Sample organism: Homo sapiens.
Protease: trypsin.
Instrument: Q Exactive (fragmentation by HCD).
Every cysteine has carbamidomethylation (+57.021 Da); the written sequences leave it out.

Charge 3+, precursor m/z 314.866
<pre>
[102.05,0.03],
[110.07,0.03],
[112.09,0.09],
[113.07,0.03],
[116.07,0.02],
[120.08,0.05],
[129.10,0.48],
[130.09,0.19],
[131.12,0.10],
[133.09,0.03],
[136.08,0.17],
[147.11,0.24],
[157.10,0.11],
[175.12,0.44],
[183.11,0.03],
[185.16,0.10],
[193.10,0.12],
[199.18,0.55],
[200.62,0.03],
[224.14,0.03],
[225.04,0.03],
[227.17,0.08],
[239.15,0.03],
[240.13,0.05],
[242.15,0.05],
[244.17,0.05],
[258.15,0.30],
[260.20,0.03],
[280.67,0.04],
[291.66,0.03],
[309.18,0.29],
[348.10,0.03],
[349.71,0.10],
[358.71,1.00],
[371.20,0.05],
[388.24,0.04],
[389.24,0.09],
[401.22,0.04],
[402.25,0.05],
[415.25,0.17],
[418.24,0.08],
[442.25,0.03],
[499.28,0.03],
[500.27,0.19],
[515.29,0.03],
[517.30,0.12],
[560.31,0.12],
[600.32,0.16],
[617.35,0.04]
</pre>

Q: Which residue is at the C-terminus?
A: R = arginine.

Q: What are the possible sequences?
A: LIVGTAGRR (confidence 98%)

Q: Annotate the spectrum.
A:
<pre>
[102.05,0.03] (n/a),
[110.07,0.03] (n/a),
[112.09,0.09] (Imm-R-NH3),
[113.07,0.03] (n/a),
[116.07,0.02] (n/a),
[120.08,0.05] (n/a),
[129.10,0.48] (internal VG-CO),
[130.09,0.19] (n/a),
[131.12,0.10] (n/a),
[133.09,0.03] (n/a),
[136.08,0.17] (n/a),
[147.11,0.24] (n/a),
[157.10,0.11] (internal VG),
[175.12,0.44] (y1),
[183.11,0.03] (n/a),
[185.16,0.10] (n/a),
[193.10,0.12] (n/a),
[199.18,0.55] (a2),
[200.62,0.03] (n/a),
[224.14,0.03] (n/a),
[225.04,0.03] (n/a),
[227.17,0.08] (b2),
[239.15,0.03] (n/a),
[240.13,0.05] (n/a),
[242.15,0.05] (n/a),
[244.17,0.05] (n/a),
[258.15,0.30] (n/a),
[260.20,0.03] (n/a),
[280.67,0.04] (y5²⁺),
[291.66,0.03] (n/a),
[309.18,0.29] (y6²⁺),
[348.10,0.03] (n/a),
[349.71,0.10] (y7-H2O²⁺),
[358.71,1.00] (y7²⁺),
[371.20,0.05] (n/a),
[388.24,0.04] (y3),
[389.24,0.09] (n/a),
[401.22,0.04] (n/a),
[402.25,0.05] (n/a),
[415.25,0.17] (y8²⁺),
[418.24,0.08] (n/a),
[442.25,0.03] (y4-NH3),
[499.28,0.03] (n/a),
[500.27,0.19] (n/a),
[515.29,0.03] (n/a),
[517.30,0.12] (n/a),
[560.31,0.12] (n/a),
[600.32,0.16] (y6-NH3),
[617.35,0.04] (y6)
</pre>